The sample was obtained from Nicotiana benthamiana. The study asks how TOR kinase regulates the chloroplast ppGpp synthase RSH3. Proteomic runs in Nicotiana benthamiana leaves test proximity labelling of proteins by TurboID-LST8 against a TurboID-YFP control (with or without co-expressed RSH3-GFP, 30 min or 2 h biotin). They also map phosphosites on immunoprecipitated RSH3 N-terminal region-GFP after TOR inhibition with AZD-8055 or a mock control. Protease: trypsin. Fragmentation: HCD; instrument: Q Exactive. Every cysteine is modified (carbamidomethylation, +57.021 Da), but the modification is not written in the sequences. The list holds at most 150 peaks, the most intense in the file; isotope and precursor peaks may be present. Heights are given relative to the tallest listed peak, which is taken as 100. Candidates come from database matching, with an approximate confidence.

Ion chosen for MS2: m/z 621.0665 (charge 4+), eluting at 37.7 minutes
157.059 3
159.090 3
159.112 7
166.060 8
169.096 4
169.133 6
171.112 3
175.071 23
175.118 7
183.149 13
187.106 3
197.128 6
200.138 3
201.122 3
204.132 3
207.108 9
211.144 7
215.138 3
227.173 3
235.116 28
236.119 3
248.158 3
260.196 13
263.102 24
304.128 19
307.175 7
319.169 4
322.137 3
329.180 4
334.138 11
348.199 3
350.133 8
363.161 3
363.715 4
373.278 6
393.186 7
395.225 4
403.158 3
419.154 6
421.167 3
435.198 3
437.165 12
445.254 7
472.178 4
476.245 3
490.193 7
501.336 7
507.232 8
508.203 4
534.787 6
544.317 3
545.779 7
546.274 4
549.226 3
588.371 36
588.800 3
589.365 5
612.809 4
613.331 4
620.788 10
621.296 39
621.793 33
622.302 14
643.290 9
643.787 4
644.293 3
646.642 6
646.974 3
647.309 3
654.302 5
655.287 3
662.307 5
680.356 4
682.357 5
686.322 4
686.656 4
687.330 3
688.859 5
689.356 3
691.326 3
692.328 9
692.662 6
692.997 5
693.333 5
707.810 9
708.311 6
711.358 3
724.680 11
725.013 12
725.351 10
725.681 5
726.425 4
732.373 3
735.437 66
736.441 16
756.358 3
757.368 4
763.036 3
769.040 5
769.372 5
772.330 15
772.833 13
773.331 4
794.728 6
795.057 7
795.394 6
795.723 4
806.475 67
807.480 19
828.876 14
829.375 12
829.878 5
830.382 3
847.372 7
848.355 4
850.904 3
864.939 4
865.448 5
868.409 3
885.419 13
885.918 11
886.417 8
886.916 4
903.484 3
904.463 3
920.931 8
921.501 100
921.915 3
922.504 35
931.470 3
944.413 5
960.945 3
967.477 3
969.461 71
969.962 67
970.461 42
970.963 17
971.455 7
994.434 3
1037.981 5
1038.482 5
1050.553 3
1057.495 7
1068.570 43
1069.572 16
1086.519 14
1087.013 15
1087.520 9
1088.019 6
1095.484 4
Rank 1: VPLPHPALLEEMRESQFGMGSR (secure, 99%)
Calculated monoisotopic mass: 2480.2304 Da | Error: +2.6 ppm | Matched intensity: 36% | Backbone bonds with an ion: 16 of 21 | Measured neutral mass: 2480.237 Da
Peaks accounted for:
  169.133 a2
  175.118 y1
  197.128 b2
  319.169 y3
  348.199 int(LPH)
  435.198 y8^2+
  445.254 int(PLPH)
  507.232 y5
  544.317 b5
  643.290 y11^2+
  643.787 y11^2+ M+1
  644.293 y11^2+ M+2
  646.642 y17^3+
  646.974 y17^3+ M+1
  647.309 y17^3+ M+2
  654.302 y6
  692.328 y18^3+
  692.662 y18^3+ M+1
  692.997 y18^3+ M+2
  693.333 y18^3+ M+3
  707.810 y12^2+
  708.311 y12^2+ M+1
  724.680 y19^3+
  725.013 y19^3+ M+1
  725.351 y19^3+ M+2
  725.681 y19^3+ M+3
  772.330 y13^2+
  772.833 y13^2+ M+1
  773.331 y13^2+ M+2
  794.728 y21^3+
  795.057 y21^3+ M+1
  795.394 y21^3+ M+2
  795.723 y21^3+ M+3
  828.876 y14^2+
  829.375 y14^2+ M+1
  829.878 y14^2+ M+2
  830.382 y14^2+ M+3
  885.419 y15^2+
  885.918 y15^2+ M+1
  886.417 y15^2+ M+2
  886.916 y15^2+ M+3
  920.931 y16^2+
  960.945 y17-17^2+
  969.461 y17^2+
  969.962 y17^2+ M+1
  970.461 y17^2+ M+2
  970.963 y17^2+ M+3
  1037.981 y18^2+
  1038.482 y18^2+ M+1
  1086.519 y19^2+
  1087.013 y19^2+ M+1
  1087.520 y19^2+ M+2
  1088.019 y19^2+ M+3